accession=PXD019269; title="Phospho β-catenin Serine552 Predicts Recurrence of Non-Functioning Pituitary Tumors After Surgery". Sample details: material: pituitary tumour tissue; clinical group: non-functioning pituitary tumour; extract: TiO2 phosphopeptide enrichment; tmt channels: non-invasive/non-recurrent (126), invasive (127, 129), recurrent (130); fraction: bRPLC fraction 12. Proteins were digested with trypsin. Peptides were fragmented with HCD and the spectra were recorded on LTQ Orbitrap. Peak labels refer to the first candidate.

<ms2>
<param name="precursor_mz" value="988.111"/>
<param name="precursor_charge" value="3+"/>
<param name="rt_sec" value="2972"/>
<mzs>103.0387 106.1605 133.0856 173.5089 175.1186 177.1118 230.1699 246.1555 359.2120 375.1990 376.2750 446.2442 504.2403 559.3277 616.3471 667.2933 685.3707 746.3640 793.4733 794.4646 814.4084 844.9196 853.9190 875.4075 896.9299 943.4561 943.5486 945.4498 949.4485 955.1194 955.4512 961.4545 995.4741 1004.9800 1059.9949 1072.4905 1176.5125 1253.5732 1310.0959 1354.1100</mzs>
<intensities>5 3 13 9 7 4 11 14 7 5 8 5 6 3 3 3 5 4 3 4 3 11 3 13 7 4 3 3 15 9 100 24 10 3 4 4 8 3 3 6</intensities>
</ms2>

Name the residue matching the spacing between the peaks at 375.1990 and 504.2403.
A difference of 129.0413 is observed; it matches glutamate (E), residue mass 129.0426.

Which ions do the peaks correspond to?
175.1186 → y1 +R
246.1555 → y2 +A
375.1990 → y3 +E
504.2403 → y4 +E
746.3640 → y6 +LE
875.4075 → y7 +E
1176.5125 → y9 +WD
896.9299 → y13++
961.4545 → y14++ +E
359.2120 → b1 +(tmt)-E
446.2442 → b2 +S
559.3277 → b3 +L
616.3471 → b4 +G
1253.5732 → y20-H3PO4++
685.3707 → b5-H3PO4
814.4084 → b6-H3PO4
943.4561 → b7-H3PO4
1072.4905 → b8-H3PO4
844.9196 → b12-H3PO4++
995.4741 → b14-H3PO4++
1059.9949 → b15-H3PO4++
1310.0959 → b19-H3PO4++
955.4512 → parent-H3PO4+++
230.1699 → whole tag

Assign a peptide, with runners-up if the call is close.
1. (tmt)-ESLGS(ph)EEESGK(tmt)DWDELEEEAR [0.99]

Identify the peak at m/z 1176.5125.
The ion observed at m/z 1176.5125 is y9. It represents the last 9 residues (WDELEEEAR), charge 1+.

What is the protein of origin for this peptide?
FACT complex subunit SPT16 (SUPT16H, Q9Y5B9), residues 978 to 998.